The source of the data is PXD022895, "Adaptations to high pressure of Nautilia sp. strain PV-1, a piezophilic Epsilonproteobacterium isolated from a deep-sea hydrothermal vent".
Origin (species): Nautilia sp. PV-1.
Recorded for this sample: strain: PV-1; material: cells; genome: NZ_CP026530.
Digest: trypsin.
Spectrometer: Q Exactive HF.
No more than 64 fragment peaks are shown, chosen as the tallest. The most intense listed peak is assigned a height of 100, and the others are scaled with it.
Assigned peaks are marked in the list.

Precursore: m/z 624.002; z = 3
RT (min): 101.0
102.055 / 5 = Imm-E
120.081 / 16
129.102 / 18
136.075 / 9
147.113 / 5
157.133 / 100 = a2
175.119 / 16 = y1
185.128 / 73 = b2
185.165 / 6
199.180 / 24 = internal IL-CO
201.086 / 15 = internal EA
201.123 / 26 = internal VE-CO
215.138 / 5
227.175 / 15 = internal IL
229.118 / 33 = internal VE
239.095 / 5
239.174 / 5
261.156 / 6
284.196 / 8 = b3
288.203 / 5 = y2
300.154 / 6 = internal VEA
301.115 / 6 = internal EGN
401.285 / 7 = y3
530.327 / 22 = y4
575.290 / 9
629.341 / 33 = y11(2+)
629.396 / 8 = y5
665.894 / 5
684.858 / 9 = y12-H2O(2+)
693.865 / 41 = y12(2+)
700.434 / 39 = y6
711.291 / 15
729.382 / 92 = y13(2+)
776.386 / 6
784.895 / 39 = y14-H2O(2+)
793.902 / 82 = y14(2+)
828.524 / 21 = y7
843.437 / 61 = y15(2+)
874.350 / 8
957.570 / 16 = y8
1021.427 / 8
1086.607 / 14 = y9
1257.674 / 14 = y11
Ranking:
1) ALVEAEGNEEKAVEILR 99%
Modifications: none
Molecular formula: C80H136N22O29
Calculated mass: 1868.9844 Da
Share of listed intensity explained: 87%
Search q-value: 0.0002
Measured neutral mass: 1868.984 Da
Order not shown by the fragments: A1-L2, G7-N8